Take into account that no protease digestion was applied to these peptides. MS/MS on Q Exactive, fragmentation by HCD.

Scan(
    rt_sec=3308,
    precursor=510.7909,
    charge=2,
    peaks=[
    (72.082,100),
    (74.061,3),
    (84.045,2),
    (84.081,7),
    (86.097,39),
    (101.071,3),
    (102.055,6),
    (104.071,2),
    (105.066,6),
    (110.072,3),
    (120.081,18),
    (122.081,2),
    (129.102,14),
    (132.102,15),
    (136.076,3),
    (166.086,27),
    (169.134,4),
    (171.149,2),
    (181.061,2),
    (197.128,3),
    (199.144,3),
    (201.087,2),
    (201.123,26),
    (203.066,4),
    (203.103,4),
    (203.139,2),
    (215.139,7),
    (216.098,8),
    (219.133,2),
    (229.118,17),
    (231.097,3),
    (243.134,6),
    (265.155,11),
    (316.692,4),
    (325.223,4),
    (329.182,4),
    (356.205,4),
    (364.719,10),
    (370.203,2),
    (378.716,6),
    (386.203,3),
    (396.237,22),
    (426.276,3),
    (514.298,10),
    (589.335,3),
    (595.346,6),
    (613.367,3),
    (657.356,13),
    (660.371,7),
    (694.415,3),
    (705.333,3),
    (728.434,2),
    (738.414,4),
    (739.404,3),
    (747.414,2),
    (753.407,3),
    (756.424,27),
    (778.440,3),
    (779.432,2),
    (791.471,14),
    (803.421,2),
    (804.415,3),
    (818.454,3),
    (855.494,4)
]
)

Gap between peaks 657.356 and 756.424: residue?
The residue matching the gap of 99.068 is valine (V), residue mass 99.068.

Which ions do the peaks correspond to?
ion	m/z
y1 +F	166.086
y2 +V	265.155
y7	778.440
b2 +IE	243.134
b6	657.356
b6++	329.182
b7 +V	756.424
b7++	378.716
b8 +V	855.494
b7-H2O	738.414
b7-NH3	739.404
b7-NH3++	370.203
a2	215.139
a7	728.434
internal VV-CO	171.149
internal VV	199.144
internal SQ	216.098
internal ASQV	386.203
Imm-V	72.082
Imm-E-H2O	84.045
Imm-K-NH3	84.081
Imm-L/I	86.097
Imm-Q	101.071
Imm-E	102.055
Imm-F	120.081

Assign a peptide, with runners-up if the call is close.
IEKASQVVF
Reliability: 0.95

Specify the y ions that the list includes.
y1, y2 and y7.